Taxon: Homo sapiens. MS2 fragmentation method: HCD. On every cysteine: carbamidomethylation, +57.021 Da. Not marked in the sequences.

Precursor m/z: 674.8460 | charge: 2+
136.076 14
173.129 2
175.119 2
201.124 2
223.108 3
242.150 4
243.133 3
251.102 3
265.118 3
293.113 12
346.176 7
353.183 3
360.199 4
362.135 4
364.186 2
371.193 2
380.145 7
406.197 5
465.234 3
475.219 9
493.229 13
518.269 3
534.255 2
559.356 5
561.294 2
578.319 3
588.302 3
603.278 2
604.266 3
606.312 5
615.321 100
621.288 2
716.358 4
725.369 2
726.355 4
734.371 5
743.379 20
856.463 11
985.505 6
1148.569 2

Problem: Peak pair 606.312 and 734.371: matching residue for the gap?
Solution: The residue mass of glutamine (Q) is 128.059, which matches the gap of 128.059.

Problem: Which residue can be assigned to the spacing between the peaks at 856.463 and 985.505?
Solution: The peaks are 129.042 apart, matching glutamate (E) with residue mass 129.043.

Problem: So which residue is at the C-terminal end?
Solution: Arginine (R).

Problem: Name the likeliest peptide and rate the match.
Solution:
1. LSYELQPGTGGAR: 99%

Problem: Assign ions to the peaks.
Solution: 136.076 is imm Y, 173.129 is a2, 175.119 is y1, 201.124 is b2, 223.108 is internal-SY-CO, 242.150 is internal-LQ, 243.133 is internal-EL, 251.102 is internal-SY, 265.118 is internal-YE-CO, 293.113 is internal-YE, 346.176 is b3-H2O, 353.183 is internal-ELQ-H2O, 360.199 is y4, 362.135 is internal-SYE-H2O, 364.186 is b3, 371.193 is internal-ELQ, 380.145 is internal-SYE, 406.197 is internal-YEL, 465.234 is a4, 475.219 is b4-H2O, 493.229 is b4, 518.269 is y6, 534.255 is internal-YELQ, 578.319 is a5, 588.302 is b5-H2O, 606.312 is b5, 615.321 is y7, 716.358 is b6-H2O, 725.369 is y8-H2O, 726.355 is y8-NH3, 734.371 is b6, 743.379 is y8, 856.463 is y9, 985.505 is y10, 1148.569 is y11

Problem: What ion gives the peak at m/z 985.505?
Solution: m/z 985.505 represents y10, namely the last 10 residues (ELQPGTGGAR), charge 1+.

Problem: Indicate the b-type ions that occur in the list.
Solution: b2, b3, b4, b5 and b6.